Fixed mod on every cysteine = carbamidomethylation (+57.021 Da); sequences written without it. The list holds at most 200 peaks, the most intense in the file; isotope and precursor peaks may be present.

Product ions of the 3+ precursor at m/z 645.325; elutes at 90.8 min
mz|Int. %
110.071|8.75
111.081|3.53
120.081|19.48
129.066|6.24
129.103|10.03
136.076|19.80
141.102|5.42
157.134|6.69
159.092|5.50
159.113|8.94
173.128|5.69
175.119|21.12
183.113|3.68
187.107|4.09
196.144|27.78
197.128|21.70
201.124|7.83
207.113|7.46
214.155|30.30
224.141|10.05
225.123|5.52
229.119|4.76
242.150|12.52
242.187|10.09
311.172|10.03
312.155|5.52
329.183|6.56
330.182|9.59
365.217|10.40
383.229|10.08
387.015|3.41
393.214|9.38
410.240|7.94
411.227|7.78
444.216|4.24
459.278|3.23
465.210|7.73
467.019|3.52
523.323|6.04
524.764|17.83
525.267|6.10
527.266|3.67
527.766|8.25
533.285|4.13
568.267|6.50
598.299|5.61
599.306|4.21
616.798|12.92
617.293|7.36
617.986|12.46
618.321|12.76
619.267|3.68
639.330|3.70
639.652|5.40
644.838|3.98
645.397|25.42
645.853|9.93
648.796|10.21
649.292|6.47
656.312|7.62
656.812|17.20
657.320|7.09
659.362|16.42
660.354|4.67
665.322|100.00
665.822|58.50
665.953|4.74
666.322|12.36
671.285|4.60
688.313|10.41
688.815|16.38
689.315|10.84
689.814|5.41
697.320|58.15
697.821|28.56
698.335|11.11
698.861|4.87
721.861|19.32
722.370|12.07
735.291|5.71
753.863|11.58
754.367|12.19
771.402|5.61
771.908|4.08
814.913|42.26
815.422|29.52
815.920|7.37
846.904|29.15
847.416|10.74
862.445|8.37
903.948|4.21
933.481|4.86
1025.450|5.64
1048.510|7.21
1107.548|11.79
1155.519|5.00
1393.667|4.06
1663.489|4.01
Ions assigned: 120.081 imm(F), 175.119 y(1), 214.155 a(2), 224.141 b(2)-H2O, 225.123 b(2)-NH3, 242.150 b(2), 311.172 b(3)-H2O, 312.155 b(3)-NH3, 329.183 b(3), 330.182 y(5)++, 410.240 b(4)-H2O, 411.227 b(4)-NH3, 459.278 y(3), 523.323 b(5)-H2O, 616.798 y(10)-CH4SO++, 639.652 precursor-NH3+++, 648.796 y(10)++, 649.292 y(10)++ isotope, 659.362 y(5), 665.322 y(11)-CH4SO++, 665.822 y(11)-CH4SO++ isotope, 666.322 y(11)-CH4SO++ 2nd isotope, 688.313 y(11)-H2O++, 688.815 y(11)-NH3++, 689.315 y(11)-NH3++ isotope, 689.814 y(11)-NH3++ 2nd isotope, 697.320 y(11)++, 697.821 y(11)++ isotope, 721.861 y(12)-CH4SO++, 753.863 y(12)++, 754.367 y(12)++ isotope, 814.913 y(14)-CH4SO++, 846.904 y(14)++
Potential peptides:
  QLSVIPPM[+15.9949]MFDAEQRR (confidence 50%)
  QLSVIPPMM[+15.9949]FDAEQRR (confidence 45%)
Too few site-determining ions to place the modification firmly.
Organism: Mus musculus | Neutral mass: 1932.953 Da

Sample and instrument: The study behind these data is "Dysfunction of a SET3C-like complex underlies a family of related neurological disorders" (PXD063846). organism=Mus musculus. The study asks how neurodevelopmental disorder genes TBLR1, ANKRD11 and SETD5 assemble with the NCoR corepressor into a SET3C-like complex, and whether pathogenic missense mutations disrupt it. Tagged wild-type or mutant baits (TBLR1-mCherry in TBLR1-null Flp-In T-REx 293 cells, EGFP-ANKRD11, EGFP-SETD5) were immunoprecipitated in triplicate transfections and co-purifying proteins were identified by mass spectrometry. Digestion: trypsin. Method used for fragmentation: HCD.